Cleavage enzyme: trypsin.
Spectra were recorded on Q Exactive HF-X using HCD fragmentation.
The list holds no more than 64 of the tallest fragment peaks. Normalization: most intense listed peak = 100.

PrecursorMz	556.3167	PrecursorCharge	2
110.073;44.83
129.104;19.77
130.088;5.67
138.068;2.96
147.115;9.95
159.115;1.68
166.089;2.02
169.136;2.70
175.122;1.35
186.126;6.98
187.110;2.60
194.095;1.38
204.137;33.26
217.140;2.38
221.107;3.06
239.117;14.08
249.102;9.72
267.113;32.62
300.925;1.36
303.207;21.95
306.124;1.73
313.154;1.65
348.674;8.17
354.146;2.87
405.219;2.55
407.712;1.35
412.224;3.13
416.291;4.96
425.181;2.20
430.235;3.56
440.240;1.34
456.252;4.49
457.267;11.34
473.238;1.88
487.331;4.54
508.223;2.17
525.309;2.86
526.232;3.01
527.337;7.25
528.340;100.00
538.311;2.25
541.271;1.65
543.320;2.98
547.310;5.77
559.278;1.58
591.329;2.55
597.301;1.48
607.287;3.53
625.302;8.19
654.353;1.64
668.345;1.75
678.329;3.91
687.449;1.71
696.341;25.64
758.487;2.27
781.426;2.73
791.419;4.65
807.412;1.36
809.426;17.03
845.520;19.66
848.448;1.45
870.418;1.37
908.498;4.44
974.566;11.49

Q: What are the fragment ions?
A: 110.073 (immonium H), 204.137 (y2), 267.113 (b2), 696.341 (b7), 303.207 (y3), 129.104 (y1-H2O), 845.520 (y9), 809.426 (b8), 239.117 (a2), 974.566 (y10), 147.115 (y1), 249.102 (b2-H2O), 625.302 (b6), 348.674 (b7 2+), 186.126 (y2-H2O), 547.310 (parent-H2O 2+), 130.088 (y1-NH3), 416.291 (y4), 791.419 (b8-H2O), 487.331 (y5), 908.498 (b9), 678.329 (b7-H2O), 607.287 (b6-H2O), 526.232 (b5), 354.146 (b3), 781.426 (a8), 187.110 (y2-NH3), 405.219 (b8 2+), 758.487 (y8), 425.181 (b4), 508.223 (b5-H2O), 668.345 (a7), 687.449 (y7), 313.154 (b6 2+)

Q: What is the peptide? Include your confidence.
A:
- HESATVAIVGK (confident)

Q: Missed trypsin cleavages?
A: No missed sites.

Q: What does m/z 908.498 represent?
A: Peak m/z 908.498 -> b9: the first 9 residues (HESATVAIV), charge 1+.